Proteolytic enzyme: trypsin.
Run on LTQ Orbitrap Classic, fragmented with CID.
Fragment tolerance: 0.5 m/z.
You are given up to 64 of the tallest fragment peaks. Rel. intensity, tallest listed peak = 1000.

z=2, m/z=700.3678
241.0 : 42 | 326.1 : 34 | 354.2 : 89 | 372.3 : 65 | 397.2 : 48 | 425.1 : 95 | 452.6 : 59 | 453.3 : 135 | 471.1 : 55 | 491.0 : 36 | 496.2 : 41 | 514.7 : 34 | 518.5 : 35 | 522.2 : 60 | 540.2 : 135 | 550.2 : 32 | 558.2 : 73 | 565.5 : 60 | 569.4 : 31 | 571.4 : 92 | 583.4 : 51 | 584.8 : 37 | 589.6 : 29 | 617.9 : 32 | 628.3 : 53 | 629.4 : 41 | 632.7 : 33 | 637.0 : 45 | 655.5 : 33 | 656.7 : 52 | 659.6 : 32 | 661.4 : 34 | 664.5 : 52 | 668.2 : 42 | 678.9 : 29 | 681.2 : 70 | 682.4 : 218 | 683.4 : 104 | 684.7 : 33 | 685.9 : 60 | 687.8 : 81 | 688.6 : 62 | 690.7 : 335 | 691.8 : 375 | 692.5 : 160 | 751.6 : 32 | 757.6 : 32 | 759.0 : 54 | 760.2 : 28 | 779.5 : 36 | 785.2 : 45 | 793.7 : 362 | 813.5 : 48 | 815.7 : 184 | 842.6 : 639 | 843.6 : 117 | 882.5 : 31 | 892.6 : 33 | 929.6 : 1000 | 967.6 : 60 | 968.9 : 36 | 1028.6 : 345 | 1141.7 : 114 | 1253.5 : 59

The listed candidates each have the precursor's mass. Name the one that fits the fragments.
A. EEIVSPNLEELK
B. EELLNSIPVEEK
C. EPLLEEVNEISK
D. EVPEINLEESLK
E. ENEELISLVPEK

Answer: A

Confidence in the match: almost certain, 99%
Fragment assignments: 354.2 -> b3-H2O | 453.3 -> b4-H2O | 518.5 -> y4 | 540.2 -> b5-H2O | 558.2 -> b5 | 571.4 -> y10^2 | 655.5 -> b6 | 691.8 -> p-H2O^2 | 842.6 -> y7 | 843.6 -> y7 13C | 882.5 -> b8 | 929.6 -> y8 | 1028.6 -> y9 | 1141.7 -> y10